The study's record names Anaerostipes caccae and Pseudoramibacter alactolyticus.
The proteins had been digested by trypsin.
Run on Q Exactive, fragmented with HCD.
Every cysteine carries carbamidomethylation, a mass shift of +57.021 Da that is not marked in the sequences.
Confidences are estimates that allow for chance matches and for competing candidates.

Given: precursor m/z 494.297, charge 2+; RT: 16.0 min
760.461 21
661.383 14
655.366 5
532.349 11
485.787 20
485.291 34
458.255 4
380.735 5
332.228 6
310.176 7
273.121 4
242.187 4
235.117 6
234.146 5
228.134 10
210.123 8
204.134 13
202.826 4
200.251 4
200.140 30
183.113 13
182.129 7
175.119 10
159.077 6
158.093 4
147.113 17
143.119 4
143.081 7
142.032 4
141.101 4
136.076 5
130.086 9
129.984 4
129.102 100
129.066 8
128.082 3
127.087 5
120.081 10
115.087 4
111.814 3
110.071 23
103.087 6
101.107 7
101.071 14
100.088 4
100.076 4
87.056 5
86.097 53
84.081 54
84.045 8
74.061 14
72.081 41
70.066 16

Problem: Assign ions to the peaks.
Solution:
immonium V: 72.081
immonium E-H2O: 84.045
immonium K-NH3: 84.081
immonium L/I: 86.097
a1: 101.071
immonium K: 101.107
y1-H2O: 129.102
y1-NH3: 130.086
y1: 147.113
a2: 200.140
y2: 204.134
b2-H2O: 210.123
b2: 228.134
int LK: 242.187
b3-NH3: 310.176
y3: 332.228
y7^2: 380.735
prec-H2O^2: 485.291
prec-NH3^2: 485.787
y5: 532.349
y6: 661.383
y7: 760.461

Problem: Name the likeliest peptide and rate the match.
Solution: QVVESLKGK - 0.99

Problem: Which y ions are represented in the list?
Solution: y1, y2, y3, y5, y6 and y7.

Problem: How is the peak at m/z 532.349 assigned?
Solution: The peak at m/z 532.349 belongs to y5, i.e. the last 5 residues (SLKGK), charge 1+.

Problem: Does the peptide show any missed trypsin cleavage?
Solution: 1: after K7.